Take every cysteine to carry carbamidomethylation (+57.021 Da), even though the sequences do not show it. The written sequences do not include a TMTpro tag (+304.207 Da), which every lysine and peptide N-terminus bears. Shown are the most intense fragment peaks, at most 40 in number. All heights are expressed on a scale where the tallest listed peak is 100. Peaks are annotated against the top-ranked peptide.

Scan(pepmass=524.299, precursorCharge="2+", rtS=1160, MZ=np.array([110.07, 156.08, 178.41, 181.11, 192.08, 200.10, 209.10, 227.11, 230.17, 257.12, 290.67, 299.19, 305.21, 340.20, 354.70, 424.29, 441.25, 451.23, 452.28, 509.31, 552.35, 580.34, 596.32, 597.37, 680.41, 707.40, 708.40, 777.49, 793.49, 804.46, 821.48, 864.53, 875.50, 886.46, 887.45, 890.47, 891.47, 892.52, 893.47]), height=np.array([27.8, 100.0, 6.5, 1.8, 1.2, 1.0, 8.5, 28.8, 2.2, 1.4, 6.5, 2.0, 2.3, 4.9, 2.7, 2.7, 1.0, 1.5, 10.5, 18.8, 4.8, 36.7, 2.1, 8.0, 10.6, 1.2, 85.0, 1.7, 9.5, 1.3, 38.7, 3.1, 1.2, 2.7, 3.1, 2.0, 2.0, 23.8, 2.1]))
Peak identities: 110.07 [immonium H], 156.08 [y1], 200.10 [AQ internal], 209.10 [y2-H2O], 227.11 [y2], 257.12 [GAQ internal], 305.21 [cleaved tag], 340.20 [y3], 424.29 [a1], 451.23 [y4-NH3], 452.28 [b1], 509.31 [b2], 552.35 [a3], 580.34 [b3], 596.32 [y6], 680.41 [a4], 708.40 [b4], 793.49 [a5], 804.46 [b5-NH3], 821.48 [b5], 864.53 [a6], 875.50 [b6-NH3], 892.52 [b6]
Putative peptide: FGAQLAH
Probability: 99%
Alternative assignments: n/a
Modifications: only the fixed ones | Chemical formula: C42[13C]7H75N11[15N]2O12 | Calculated mass: 1046.5834 Da | Matched intensity: 90% | Bond coverage: 6 of 6 | Protein match: Keratin, type I cytoskeletal 19 (KRT19, P08727) | Precursor neutral mass: 1046.583 Da | Termini: one end was not made by the enzyme | Residues whose order the peaks leave open: none

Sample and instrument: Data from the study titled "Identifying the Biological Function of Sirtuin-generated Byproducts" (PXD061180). The sample was obtained from Homo sapiens. Peptides were generated by digestion with trypsin. The spectra come from Orbitrap Fusion Lumos, and fragmentation was by HCD.